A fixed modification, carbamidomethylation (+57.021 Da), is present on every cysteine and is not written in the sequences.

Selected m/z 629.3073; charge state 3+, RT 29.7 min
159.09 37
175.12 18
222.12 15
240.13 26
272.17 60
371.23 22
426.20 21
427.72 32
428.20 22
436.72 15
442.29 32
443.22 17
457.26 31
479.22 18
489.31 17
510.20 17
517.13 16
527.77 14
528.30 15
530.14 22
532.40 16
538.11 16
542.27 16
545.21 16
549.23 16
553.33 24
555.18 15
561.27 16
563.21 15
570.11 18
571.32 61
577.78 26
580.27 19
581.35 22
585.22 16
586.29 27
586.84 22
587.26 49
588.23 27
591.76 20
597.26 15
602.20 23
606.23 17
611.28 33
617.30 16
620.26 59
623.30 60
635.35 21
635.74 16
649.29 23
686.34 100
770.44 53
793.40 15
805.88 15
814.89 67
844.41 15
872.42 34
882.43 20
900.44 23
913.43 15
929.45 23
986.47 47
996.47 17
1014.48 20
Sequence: EKGEKDGGVGGWDEAVPR
Certainty: almost certain
Formula: C80H124N24O29
Error: +1.8 ppm
Matched intensity: 42%
Observed mass: 1884.900 Da
Residues the ladder does not order: G3-V9, E14-V16
Annotation: y1 (175.12); b2-H2O (240.13); y2 (272.17); b4-H2O (426.20); y7-NH3^2 (428.20); y7^2 (436.72); y5 (571.32); y17^3 (586.29); p-H2O^3 (623.30); b13-H2O^2 (649.29); y6 (686.34); y16-H2O^2 (805.88); y16^2 (814.89); y7 (872.42); b9-H2O (882.43); b9 (900.44); y8 (929.45); y9 (986.47); b11-H2O (996.47); b11 (1014.48)

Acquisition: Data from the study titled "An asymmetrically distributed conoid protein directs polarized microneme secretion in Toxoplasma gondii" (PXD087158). Taxon: Toxoplasma gondii ME49. Recorded for this sample: extract: streptavidin enrichment of biotinylated proteins, in-gel tryptic digest. The protein sample was treated with trypsin for digestion.